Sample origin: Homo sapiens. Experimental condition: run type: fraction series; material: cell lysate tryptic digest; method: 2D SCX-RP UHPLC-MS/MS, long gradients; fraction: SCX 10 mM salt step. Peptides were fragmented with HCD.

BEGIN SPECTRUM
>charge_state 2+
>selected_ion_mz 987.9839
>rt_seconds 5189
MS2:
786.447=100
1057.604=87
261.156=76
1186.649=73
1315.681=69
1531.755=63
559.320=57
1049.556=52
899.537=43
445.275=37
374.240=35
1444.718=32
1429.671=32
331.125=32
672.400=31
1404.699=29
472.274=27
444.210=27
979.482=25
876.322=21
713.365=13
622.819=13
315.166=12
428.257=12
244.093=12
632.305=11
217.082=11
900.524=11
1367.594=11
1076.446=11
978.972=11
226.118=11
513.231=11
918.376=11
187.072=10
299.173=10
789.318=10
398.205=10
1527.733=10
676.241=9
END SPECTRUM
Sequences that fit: {"LSGGQ[+0.9840]SEEEASINLNAINK": 0.99}
Modifications: deamidation on Q5; Calculated mass: 1973.9542 Da; Mass error: -0.5 ppm; Explained intensity: 78%; Cleavages seen: 13 of 18; Protein match: Fructose-bisphosphate aldolase A (ALDOA, P04075); Residues: 271-289; Precursor neutral mass: 1973.953 Da; Residues whose order the peaks leave open: L1-G4, A10-S11, N18-K19
Fragment annotation:
* 786.447 = y7
* 1057.604 = y10
* 261.156 = y2
* 1186.649 = y11
* 1315.681 = y12
* 1531.755 = y14
* 559.320 = y5
* 899.537 = y8
* 445.275 = y4
* 374.240 = y3
* 1444.718 = y13
* 331.125 = int SGGQ[+0.9840]
* 672.400 = y6
* 444.210 = b5
* 979.482 = precursor-NH3++
* 315.166 = b4
* 428.257 = y4-NH3
* 244.093 = int GGQ[+0.9840]
* 217.082 = int Q[+0.9840]S
* 1076.446 = b11
* 978.972 = precursor-H2O++
* 513.231 = b6-H2O
* 918.376 = b9
* 187.072 = int GQ[+0.9840]
* 299.173 = int LNA
* 789.318 = b8